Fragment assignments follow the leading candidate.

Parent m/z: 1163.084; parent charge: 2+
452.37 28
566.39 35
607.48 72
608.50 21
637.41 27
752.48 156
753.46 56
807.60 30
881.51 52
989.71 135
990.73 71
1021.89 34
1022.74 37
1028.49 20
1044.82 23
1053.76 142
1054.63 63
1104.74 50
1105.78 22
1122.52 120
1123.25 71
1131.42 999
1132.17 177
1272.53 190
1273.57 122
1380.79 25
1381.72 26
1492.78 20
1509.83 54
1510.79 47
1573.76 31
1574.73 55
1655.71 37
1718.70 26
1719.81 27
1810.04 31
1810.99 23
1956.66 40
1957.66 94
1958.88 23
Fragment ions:
607.48,y2+ +K[iTRAQ8plex]R
807.60,y4+ +AE
1053.76,y6+ +M[Oxidation]V
1573.76,y10+
452.37,b1+ +[iTRAQ8plex]-F
566.39,b2+ +N
637.41,b3+ +A
752.48,b4+ +D
881.51,b5+ +E
1028.49,b6+ +F
1272.53,b8+ +ED
1718.70,b12+
608.50,y2+ 13C
753.46,b4+ 13C
1054.63,y6+ 13C
1273.57,b8+ 13C
1719.81,b12+ 13C
Potential peptides:
  [iTRAQ8plex]-FNADEFEDM[Oxidation]VAEK[iTRAQ8plex]R (99%)
Chemical formula: C87[13C]14H157N25[15N]2O33S; Theoretical neutral mass: 2324.1568 Da; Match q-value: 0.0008; Observed mass: 2324.153 Da

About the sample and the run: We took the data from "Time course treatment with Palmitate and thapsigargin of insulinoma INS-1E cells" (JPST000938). Source species: Rattus rattus. Recorded for this sample: material: INS-1E insulinoma cells; strain: INS-1E. Digestion of the proteins employed trypsin. Note that the data were acquired on LTQ Orbitrap Velos with CID fragmentation. Fragment tolerance: 0.5 m/z.